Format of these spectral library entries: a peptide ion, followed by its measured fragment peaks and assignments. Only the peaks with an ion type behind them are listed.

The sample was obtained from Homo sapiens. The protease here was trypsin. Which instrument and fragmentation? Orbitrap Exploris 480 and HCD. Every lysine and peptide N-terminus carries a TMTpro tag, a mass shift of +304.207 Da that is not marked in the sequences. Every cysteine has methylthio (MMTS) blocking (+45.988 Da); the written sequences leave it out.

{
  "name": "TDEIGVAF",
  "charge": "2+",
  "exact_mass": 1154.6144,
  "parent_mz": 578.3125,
  "data": [[120.081,41,"imm(F)"],[157.098,7,"internal-GV"],[166.087,60,"y1"],[171.113,3,"internal-IG"],[237.124,18,"y2"],[305.215,20,"intact tag"],[406.262,9,"b1"],[521.290,35,"b2"],[622.338,17,"a3"],[650.332,100,"b3"],[735.423,6,"a4"],[763.416,19,"b4"],[792.440,3,"a5"],[802.423,4,"b5-H2O"],[820.437,74,"b5"],[919.499,4,"b6"]]
}
Confidence: almost certain

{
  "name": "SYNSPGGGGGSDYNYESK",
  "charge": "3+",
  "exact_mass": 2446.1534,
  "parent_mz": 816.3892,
  "data": [[136.076,93,"imm(Y)"],[155.082,8,"internal-PG"],[212.104,16,"internal-PGG"],[250.119,15,"internal-YN-CO"],[269.125,13,"internal-PGGG"],[278.114,23,"internal-YN"],[305.215,43,"intact tag"],[317.110,8,"internal-GGSD"],[326.147,17,"internal-PGGGG"],[392.247,39,"b1"],[451.320,54,"y1"],[527.316,7,"a2"],[538.353,100,"y2"],[555.310,26,"b2"],[641.358,11,"a3"],[649.385,19,"y3-H2O"],[667.395,72,"y3"],[669.353,88,"b3"],[728.390,32,"a4"],[738.377,31,"b4-H2O"],[756.385,88,"b4"],[830.461,36,"y4"],[910.458,12,"b6"],[944.502,11,"y5"],[967.480,10,"b7"],[1024.504,9,"b8"],[1081.525,17,"b9"],[1340.611,9,"b12"]]
}
Confidence: almost certain